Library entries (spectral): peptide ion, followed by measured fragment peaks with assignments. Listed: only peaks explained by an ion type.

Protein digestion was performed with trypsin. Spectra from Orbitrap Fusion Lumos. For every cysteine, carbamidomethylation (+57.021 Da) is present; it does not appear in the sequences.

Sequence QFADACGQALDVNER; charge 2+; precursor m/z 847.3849
101.071 / 5 "a(1)",
120.080 / 11 "imm F",
133.042 / 7 "imm C(cam)",
175.119 / 24 "y(1)",
248.139 / 38 "a(2)",
257.125 / 6 "int GQA",
259.107 / 9 "b(2)-NH3",
276.134 / 18 "b(2)",
304.161 / 9 "y(2)",
329.159 / 10 "b(3)-H2O",
334.139 / 6 "int FAD",
346.116 / 9 "int CGQ",
347.169 / 13 "b(3)",
401.178 / 7 "y(3)-NH3",
418.140 / 4 "int ADAC",
418.203 / 18 "y(3)",
444.182 / 29 "b(4)-H2O",
445.171 / 47 "b(4)-NH3",
462.199 / 4 "b(4)",
515.222 / 11 "b(5)-H2O",
517.274 / 67 "y(4)",
533.236 / 8 "b(5)",
632.299 / 41 "y(5)",
745.380 / 40 "y(6)",
799.398 / 3 "y(7)-NH3",
816.418 / 58 "y(7)",
927.445 / 5 "y(8)-NH3",
944.477 / 12 "y(8)",
984.474 / 5 "y(9)-NH3",
1001.499 / 100 "y(9)",
1144.504 / 7 "y(10)-NH3",
1161.525 / 77 "y(10)",
1232.566 / 58 "y(11)",
1347.587 / 44 "y(12)",
1418.622 / 19 "y(13)"
Assignment confidence: 0.99

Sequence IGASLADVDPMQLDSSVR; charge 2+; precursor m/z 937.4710
171.112 / 6 "b(2)",
173.128 / 3 "int SL-CO",
175.118 / 6 "y(1)",
198.086 / 1 "int GAS-H2O",
201.123 / 4 "int SL",
216.098 / 3 "int GAS",
242.149 / 4 "b(3)",
254.150 / 3 "int ASL-H2O",
272.159 / 2 "int ASL",
274.186 / 1 "y(2)",
300.154 / 2 "int LAD",
301.186 / 4 "a(4)",
311.171 / 12 "b(4)-H2O",
329.181 / 7 "b(4)",
357.159 / 2 "int PMQ",
361.217 / 1 "y(3)",
387.189 / 2 "int SLAD",
414.271 / 4 "a(5)",
424.257 / 3 "b(5)-H2O",
442.261 / 2 "b(5)",
448.251 / 17 "y(4)",
563.277 / 4 "y(5)",
585.267 / 2 "int PMQLD",
610.318 / 1 "b(7)-H2O",
628.328 / 2 "b(7)",
676.360 / 5 "y(6)",
804.423 / 3 "y(7)",
1014.495 / 3 "y(9)-H2O",
1015.481 / 3 "y(9)-NH3",
1032.511 / 100 "y(9)",
1129.536 / 1 "y(10)-H2O",
1130.514 / 1 "y(10)-NH3",
1147.539 / 24 "y(10)",
1246.607 / 12 "y(11)",
1361.637 / 18 "y(12)",
1432.668 / 19 "y(13)",
1545.760 / 4 "y(14)"
Assignment confidence: 0.99

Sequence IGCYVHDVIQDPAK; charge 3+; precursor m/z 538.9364
101.070 / 2 "imm Q",
110.071 / 10 "imm H",
129.102 / 9 "y(1)-H2O",
130.086 / 5 "y(1)-NH3",
133.042 / 6 "imm C(cam)",
136.075 / 10 "imm Y",
141.102 / 2 "int PA-CO",
143.117 / 5 "a(2)",
147.113 / 17 "y(1)",
169.097 / 3 "int PA",
171.112 / 9 "b(2)",
190.064 / 2 "int GC-CO",
200.139 / 2 "y(2)-H2O",
218.059 / 15 "int GC",
218.149 / 8 "y(2)",
237.134 / 2 "int VH",
244.093 / 4 "int QD",
253.093 / 4 "int HD",
296.107 / 5 "int CY-CO",
297.192 / 2 "y(3)-H2O",
315.202 / 69 "y(3)",
324.101 / 4 "int CY",
331.143 / 3 "b(3)",
352.161 / 6 "int VHD",
357.176 / 2 "int IQD",
381.121 / 19 "int GCY",
430.228 / 6 "y(4)",
465.245 / 4 "int HDVI",
480.191 / 3 "int GCYV",
558.288 / 9 "y(5)",
671.374 / 12 "y(6)",
770.439 / 13 "y(7)",
885.470 / 30 "y(8)",
944.431 / 19 "b(8)",
1022.522 / 66 "y(9)",
1121.591 / 16 "y(10)",
1284.654 / 13 "y(11)",
1444.685 / 17 "y(12)",
1501.707 / 100 "y(13)"
Assignment confidence: 0.99